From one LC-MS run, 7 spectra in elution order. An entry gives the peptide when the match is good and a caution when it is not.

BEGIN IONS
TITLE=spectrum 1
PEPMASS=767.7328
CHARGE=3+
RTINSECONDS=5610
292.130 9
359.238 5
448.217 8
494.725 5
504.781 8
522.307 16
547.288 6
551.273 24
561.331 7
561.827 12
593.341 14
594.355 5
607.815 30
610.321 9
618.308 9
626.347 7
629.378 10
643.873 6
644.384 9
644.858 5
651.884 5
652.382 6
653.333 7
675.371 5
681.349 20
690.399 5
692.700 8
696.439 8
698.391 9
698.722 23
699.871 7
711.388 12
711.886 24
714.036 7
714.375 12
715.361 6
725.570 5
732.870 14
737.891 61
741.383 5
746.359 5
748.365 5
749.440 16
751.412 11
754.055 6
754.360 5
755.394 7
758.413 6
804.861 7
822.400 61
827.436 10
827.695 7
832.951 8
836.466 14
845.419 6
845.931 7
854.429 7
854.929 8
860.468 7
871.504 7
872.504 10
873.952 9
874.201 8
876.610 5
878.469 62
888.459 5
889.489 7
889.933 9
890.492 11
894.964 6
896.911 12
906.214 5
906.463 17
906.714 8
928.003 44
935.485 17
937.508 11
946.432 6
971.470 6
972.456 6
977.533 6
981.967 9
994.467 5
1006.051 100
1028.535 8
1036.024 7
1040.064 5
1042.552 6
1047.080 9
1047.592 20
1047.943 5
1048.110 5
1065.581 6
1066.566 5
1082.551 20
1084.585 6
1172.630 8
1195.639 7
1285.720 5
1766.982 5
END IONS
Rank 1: LFDKMDMIGLAQTSGVAYIAR with an M+1 precursor [85%]; alternatively something unlisted [15%]
PTMs: none; Formula: C102H166N26O30S2
Fragment assignments: 359.24 y_3, 522.31 y_4, 593.34 y_5, 618.31 b_11^2, 644.86 y_13-18^2, 675.37 y_6-17, 732.87 b_13^2, 749.44 y_7, 836.47 y_8, 845.42 b_16-18^2, 854.43 b_16^2, 854.93 b_16^2+i, 889.93 b_17^2, 937.51 y_9, 971.47 b_18^2, 994.47 b_8, 1065.58 y_10

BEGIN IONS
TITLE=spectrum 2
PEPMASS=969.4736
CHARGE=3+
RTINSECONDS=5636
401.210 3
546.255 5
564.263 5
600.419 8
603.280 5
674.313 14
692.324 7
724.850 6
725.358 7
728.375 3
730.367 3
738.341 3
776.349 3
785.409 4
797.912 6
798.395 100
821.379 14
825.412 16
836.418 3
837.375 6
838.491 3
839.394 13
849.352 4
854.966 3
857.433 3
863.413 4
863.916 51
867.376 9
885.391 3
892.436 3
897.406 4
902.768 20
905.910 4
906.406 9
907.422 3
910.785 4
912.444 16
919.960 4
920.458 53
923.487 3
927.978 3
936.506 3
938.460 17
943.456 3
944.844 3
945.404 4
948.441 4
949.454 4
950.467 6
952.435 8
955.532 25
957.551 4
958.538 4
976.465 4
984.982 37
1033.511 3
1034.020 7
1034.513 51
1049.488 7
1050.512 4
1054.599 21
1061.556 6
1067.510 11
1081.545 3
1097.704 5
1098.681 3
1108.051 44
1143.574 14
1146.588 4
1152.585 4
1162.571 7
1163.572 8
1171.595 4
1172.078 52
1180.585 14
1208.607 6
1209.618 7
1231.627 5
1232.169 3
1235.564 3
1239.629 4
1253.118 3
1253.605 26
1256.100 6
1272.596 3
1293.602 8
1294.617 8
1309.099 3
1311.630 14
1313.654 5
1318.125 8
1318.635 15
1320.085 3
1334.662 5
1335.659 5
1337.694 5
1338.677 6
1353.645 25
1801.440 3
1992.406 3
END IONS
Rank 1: TVAEYGAFVEIMPGTTGLCHVSQ[Deamidated]LEPR [85%]; alternatively something unlisted [15%]
PTMs: deamidation on Q23; Formula: C128H200N32O41S2
Fragment assignments: 546.26 b_5-18, 564.26 b_5, 603.28 b_6-18, 674.31 b_7-18, 692.32 b_7, 730.37 y_6, 798.40 y_15^2, 821.38 b_8-18, 839.39 b_8, 863.92 y_16^2, 902.77 y_25^3, 920.46 y_17^2, 938.46 b_9, 976.47 y_18-17^2, 984.98 y_18^2, 1034.51 y_19^2, 1049.49 b_10-18, 1067.51 b_10, 1108.05 y_20^2, 1143.57 y_21^2, 1162.57 b_11-18, 1163.57 y_22-17^2, 1172.08 y_22^2, 1180.59 b_11, 1253.61 b_24^2, 1311.63 b_12, 1318.13 b_25^2, 1318.64 b_25^2+i, 1353.65 y_25^2

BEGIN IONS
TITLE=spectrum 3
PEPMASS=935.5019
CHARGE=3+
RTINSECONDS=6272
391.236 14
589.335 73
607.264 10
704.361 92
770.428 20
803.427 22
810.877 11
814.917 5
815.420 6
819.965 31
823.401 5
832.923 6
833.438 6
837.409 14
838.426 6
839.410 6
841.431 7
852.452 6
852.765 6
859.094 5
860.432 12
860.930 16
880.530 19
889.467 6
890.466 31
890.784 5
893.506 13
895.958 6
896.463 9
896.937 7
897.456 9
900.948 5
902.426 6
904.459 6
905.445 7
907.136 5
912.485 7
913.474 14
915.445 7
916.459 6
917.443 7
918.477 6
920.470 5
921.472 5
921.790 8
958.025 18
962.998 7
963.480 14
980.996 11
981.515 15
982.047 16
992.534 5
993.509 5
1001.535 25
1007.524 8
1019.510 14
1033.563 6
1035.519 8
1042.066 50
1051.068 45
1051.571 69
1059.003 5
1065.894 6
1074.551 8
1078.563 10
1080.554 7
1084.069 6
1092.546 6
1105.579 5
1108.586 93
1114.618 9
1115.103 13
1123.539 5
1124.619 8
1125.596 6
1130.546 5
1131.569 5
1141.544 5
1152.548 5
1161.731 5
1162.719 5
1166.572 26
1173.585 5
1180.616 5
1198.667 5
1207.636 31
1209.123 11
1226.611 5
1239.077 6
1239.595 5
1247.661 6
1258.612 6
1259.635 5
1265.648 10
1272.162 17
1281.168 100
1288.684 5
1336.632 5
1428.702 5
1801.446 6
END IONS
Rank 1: VLPLRSN[Deamidated]VPAISQYVFESVDPTFPK [65%]; alternatively VLPLRSNVPAISQ[Deamidated]YVFESVDPTFPK [10%]; alternatively something unlisted [25%]
Fragment assignments for the leading candidate: 391.24 y_3, 589.34 y_5, 704.36 y_6, 770.43 b_14^2, 803.43 y_7, 819.97 b_15^2, 880.53 b_8, 890.47 y_8, 893.51 b_16^2, 905.45 y_16-18^2, 958.03 b_17^2, 963.00 y_17^2, 992.53 b_18-18^2, 1001.54 b_18^2, 1019.51 y_9, 1042.07 b_19-18^2, 1051.07 b_19^2, 1051.57 b_19^2+i, 1108.59 b_20^2, 1166.57 y_10, 1207.64 b_22^2, 1265.65 y_11, 1272.16 b_23-18^2, 1281.17 b_23^2, 1428.70 y_12

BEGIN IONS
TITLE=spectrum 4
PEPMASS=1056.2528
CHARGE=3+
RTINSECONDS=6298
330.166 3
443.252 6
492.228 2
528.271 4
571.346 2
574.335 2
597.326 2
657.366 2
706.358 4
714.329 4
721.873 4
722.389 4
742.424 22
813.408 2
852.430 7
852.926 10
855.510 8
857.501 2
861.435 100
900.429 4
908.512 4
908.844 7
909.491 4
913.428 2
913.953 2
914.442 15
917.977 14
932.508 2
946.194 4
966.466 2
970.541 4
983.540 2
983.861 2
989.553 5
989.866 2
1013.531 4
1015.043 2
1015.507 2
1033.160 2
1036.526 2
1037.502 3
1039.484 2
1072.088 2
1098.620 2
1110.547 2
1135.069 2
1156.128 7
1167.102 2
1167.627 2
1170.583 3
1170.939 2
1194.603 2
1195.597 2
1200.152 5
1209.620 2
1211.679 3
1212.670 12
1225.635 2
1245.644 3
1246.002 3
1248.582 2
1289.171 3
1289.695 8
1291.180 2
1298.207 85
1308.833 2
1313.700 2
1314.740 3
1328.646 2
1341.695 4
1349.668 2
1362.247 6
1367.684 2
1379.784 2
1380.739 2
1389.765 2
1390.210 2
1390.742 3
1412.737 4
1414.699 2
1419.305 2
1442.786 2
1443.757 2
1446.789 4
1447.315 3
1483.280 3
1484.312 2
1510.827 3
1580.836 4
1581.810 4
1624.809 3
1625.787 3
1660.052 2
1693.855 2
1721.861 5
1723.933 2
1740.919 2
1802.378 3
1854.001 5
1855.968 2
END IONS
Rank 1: SIQ[Deamidated]LKPVGTVLAVLSTDEGSAKDIPAWIQK with an M+1 precursor [90%]
PTMs: deamidation on Q3; Formula: C143H237N35O45
Fragment assignments: 330.17 b_3, 443.25 b_4, 571.35 b_5, 574.34 y_4, 657.37 y_12^2, 721.87 y_13^2, 742.42 y_6, 855.51 y_7, 908.51 b_9-17, 946.19 y_27^3, 970.54 y_8, 1015.04 y_19^2, 1098.62 y_9, 1156.13 b_23^2, 1200.15 y_23^2, 1212.67 b_24^2, 1289.70 y_25-17^2, 1298.21 y_25^2, 1313.70 y_12, 1362.25 y_26^2, 1380.74 b_27-18^2, 1389.77 b_27^2, 1442.79 y_13

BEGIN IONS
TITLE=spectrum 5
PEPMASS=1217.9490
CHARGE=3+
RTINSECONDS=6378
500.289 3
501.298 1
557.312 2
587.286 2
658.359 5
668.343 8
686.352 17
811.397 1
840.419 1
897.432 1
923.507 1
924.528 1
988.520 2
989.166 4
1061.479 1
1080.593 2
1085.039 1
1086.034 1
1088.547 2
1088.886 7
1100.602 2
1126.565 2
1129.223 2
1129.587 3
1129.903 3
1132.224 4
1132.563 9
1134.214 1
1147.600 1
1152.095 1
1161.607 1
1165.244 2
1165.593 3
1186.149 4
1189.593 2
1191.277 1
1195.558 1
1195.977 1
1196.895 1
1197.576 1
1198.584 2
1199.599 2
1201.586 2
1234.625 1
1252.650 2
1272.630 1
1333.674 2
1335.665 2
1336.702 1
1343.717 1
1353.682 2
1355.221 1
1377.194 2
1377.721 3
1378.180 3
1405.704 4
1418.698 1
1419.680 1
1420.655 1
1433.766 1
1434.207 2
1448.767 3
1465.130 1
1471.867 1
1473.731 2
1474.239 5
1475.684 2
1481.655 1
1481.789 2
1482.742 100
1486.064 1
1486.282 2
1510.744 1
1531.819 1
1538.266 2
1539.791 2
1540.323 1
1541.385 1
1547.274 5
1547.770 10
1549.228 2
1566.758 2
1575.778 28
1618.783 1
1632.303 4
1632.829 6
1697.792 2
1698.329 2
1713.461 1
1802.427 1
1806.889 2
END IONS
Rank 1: GVVMLGEPGGSYEEQAAELIQAGGFNKPVAAFISGR with an M+2 precursor [90%]
PTMs: none; Formula: C162H253N43O51S
Fragment assignments: 500.29 b_5, 557.31 b_6, 658.36 a_7, 668.34 b_7-18, 686.35 b_7, 840.42 b_9, 897.43 b_10, 923.51 y_18^2, 1132.22 y_33^3, 1132.56 y_33^3+i, 1165.24 y_34^3, 1333.67 y_25^2, 1377.19 y_26^2, 1405.70 y_27^2, 1434.21 y_28^2, 1473.73 y_29-18^2, 1474.24 y_29-17^2, 1482.74 y_29^2, 1538.27 y_30-18^2, 1547.27 y_30^2, 1547.77 y_30^2+i, 1566.76 y_31-18^2, 1575.78 y_31^2, 1632.30 y_32^2

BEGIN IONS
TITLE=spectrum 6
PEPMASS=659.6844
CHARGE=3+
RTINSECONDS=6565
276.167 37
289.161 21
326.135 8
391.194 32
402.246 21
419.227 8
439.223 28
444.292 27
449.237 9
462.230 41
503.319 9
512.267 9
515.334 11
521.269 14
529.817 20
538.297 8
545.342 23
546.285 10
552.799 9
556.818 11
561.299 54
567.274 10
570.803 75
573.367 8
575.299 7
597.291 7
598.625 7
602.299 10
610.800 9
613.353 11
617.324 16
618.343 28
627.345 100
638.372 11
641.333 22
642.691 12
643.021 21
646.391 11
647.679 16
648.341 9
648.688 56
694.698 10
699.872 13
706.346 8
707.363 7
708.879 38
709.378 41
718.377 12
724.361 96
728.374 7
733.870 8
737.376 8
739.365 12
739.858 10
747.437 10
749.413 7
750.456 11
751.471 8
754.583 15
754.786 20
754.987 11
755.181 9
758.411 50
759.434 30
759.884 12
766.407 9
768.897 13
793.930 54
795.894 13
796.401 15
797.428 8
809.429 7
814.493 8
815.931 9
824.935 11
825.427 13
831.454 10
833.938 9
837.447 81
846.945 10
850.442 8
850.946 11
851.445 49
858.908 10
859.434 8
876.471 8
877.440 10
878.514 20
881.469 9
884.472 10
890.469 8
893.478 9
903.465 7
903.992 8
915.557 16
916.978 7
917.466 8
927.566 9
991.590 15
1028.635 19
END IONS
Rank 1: PRGIALSSDGSVLYVADTR [99%]
PTMs: none; Formula: C85H141N25O29; Cleavage: one end was not made by the enzyme
Fragment assignments: 276.17 y_2, 391.19 y_3, 419.23 y_7^2, 462.23 y_4, 521.27 b_11^2, 561.30 y_5, 570.80 b_12^2, 575.30 y_17^3, 618.34 b_13-18^2, 627.35 b_13^2, 699.87 b_14-18^2, 706.35 y_6-18, 708.88 b_14^2, 709.38 b_14^2+i, 724.36 y_6, 749.41 b_15-18^2, 758.41 b_15^2, 793.93 b_16^2, 824.94 y_16-18^2, 825.43 y_16-17^2, 833.94 y_16^2, 837.45 y_7, 851.45 b_17^2

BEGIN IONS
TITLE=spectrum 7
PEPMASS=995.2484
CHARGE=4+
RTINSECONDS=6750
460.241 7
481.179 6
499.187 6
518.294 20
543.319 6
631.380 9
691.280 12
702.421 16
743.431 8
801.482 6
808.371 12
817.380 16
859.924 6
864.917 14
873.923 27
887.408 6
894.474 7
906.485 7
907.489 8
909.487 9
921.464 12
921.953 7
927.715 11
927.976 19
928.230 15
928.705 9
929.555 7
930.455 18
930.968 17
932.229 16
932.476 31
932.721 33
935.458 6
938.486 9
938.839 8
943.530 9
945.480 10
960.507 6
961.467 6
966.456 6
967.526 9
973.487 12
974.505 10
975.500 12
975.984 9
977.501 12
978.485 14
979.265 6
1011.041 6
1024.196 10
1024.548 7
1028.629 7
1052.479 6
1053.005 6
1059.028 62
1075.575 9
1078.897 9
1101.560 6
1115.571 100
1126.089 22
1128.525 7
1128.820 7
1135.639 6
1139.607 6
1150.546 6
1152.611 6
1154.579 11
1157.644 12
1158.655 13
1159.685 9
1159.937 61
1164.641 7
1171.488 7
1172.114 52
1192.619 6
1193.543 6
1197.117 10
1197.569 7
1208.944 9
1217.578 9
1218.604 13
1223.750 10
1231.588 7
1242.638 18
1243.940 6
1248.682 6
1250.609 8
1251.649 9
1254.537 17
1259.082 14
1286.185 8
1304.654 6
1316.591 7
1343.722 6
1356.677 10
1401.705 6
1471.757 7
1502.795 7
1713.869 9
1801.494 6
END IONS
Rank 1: SYTM[Oxidation]PFYSGIKDGGLIIINDDIELLTEEEKEDLAK with an M+2 precursor [90%]
PTMs: oxidation on M4; Formula: C177H279N39O62S
Fragment assignments: 481.18 b_4-18, 499.19 b_4, 808.37 b_15-18^2, 817.38 b_15^2, 864.92 b_16-18^2, 873.92 b_16^2, 921.46 b_17-18^2, 921.95 b_17-17^2, 930.46 b_17^2, 932.23 y_33^4, 932.48 y_33^4+i, 932.72 y_33^4+2i, 938.49 y_25^3, 945.48 y_16^2, 961.47 y_8, 978.49 b_18-17^2, 1024.20 y_28^3, 1059.03 y_18^2, 1101.56 b_20^2, 1115.57 y_19^2, 1150.55 b_21-17^2, 1159.94 y_31^3, 1172.11 y_20^2, 1208.94 y_32^3, 1242.64 y_33^3, 1304.65 y_11

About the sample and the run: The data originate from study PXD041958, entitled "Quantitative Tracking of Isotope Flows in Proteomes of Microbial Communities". The study develops a proteomic stable isotope probing method that identifies and quantifies 15N incorporation into thousands of proteins from microbial community samples. It was validated with acid mine drainage biofilm standards of known 15N enrichment and then used to follow 15N flow from established into regrowing biofilms over time. These runs are repeat injections of one dynamic SIP sample at the first time point. Conditions of this sample: organism: acid mine drainage microbial community; material: biofilm; time: time point 0; setting: laboratory bioreactor, 40 °C, aerobic. Protein digestion was performed with trypsin. Which instrument and fragmentation? LTQ Orbitrap Velos and CID.